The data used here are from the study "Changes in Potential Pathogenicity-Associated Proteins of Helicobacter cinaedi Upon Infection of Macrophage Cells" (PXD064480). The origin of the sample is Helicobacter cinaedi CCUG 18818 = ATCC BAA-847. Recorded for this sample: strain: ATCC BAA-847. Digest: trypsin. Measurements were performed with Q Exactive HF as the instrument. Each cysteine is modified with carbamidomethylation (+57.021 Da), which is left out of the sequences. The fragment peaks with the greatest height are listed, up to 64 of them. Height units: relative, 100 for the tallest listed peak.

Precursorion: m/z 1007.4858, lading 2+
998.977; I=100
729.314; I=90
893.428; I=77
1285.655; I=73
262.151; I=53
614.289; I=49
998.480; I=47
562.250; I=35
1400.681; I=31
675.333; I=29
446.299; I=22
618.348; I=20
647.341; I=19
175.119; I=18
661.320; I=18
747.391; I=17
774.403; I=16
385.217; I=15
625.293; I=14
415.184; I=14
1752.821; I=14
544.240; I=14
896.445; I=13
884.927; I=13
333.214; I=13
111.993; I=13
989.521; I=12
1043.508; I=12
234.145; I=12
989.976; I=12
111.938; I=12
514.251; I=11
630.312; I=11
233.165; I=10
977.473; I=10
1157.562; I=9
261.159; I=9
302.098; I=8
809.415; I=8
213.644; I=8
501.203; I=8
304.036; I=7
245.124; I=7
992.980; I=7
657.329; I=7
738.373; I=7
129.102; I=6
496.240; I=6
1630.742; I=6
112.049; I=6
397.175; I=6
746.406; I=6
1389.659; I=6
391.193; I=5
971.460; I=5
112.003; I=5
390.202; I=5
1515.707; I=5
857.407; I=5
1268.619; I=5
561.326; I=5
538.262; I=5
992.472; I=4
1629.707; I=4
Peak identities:
175.119: y1
245.124: y2-17
262.151: y2
385.217: b3
391.193: y3
501.203: int DRND
538.262: y4
614.289: b5
625.293: y5
729.314: b6
738.373: y6
809.415: y7
857.407: b7
893.428: y15^2
896.445: y8
971.460: b8
998.480: prec-18^2
998.977: prec-17^2
1043.508: y9
1157.562: y10
1268.619: y11-17
1285.655: y11
1400.681: y12
1515.707: y13
1752.821: b15
First choice: IDRNDDKNFSAISFESR (secure)
Modified residues: none
Error: +0.9 ppm
Share of listed intensity explained: 60%
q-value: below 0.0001
Protein: NADH dehydrogenase, C subunit (nuoC, A0ABN0BAJ4)
Organism: Helicobacter cinaedi